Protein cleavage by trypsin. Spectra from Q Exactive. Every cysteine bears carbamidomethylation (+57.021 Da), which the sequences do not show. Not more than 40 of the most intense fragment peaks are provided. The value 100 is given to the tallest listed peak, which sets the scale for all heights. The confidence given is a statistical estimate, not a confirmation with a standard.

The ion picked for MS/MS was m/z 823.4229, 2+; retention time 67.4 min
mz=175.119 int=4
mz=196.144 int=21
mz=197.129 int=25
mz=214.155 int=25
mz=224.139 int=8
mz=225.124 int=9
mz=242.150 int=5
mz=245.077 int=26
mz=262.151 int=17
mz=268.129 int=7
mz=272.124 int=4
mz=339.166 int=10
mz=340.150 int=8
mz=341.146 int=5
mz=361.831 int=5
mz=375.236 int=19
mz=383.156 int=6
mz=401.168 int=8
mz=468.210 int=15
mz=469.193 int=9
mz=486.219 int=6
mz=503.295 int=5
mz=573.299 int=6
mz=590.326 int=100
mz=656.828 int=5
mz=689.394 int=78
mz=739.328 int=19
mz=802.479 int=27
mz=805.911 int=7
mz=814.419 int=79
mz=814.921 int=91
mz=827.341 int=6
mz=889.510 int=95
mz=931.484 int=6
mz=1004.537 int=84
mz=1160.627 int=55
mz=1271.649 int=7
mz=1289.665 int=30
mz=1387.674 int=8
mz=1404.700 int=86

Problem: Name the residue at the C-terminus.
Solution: R, arginine.

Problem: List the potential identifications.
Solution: QLDEK[+27.9949]DSLVSQLSR (90%)

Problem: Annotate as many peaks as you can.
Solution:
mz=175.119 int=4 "y1"
mz=196.144 int=21 "unassigned"
mz=197.129 int=25 "unassigned"
mz=214.155 int=25 "a2"
mz=224.139 int=8 "b2-H2O"
mz=225.124 int=9 "b2-NH3"
mz=242.150 int=5 "b2"
mz=245.077 int=26 "int DE"
mz=262.151 int=17 "y2"
mz=268.129 int=7 "unassigned"
mz=272.124 int=4 "int K[+27.9949]D"
mz=339.166 int=10 "b3-H2O"
mz=340.150 int=8 "b3-NH3"
mz=341.146 int=5 "unassigned"
mz=361.831 int=5 "unassigned"
mz=375.236 int=19 "y3"
mz=383.156 int=6 "int DEK[+27.9949]-H2O"
mz=401.168 int=8 "int DEK[+27.9949]"
mz=468.210 int=15 "b4-H2O"
mz=469.193 int=9 "b4-NH3"
mz=486.219 int=6 "b4"
mz=503.295 int=5 "y4"
mz=573.299 int=6 "y5-NH3"
mz=590.326 int=100 "y5"
mz=656.828 int=5 "unassigned"
mz=689.394 int=78 "y6"
mz=739.328 int=19 "b6-H2O"
mz=802.479 int=27 "y7"
mz=805.911 int=7 "unassigned"
mz=814.419 int=79 "precursor-H2O²⁺"
mz=814.921 int=91 "precursor-H2O²⁺ isotope"
mz=827.341 int=6 "b7-NH3"
mz=889.510 int=95 "y8"
mz=931.484 int=6 "unassigned"
mz=1004.537 int=84 "y9"
mz=1160.627 int=55 "y10"
mz=1271.649 int=7 "y11-H2O"
mz=1289.665 int=30 "y11"
mz=1387.674 int=8 "y12-NH3"
mz=1404.700 int=86 "y12"

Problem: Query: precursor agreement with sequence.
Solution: Calculated m/z: 823.4232; error: -0.4 ppm.

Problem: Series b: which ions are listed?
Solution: b2 and b4.

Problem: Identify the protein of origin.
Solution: Myosin-1 (Myh1, Q5SX40), residues 1297 to 1310.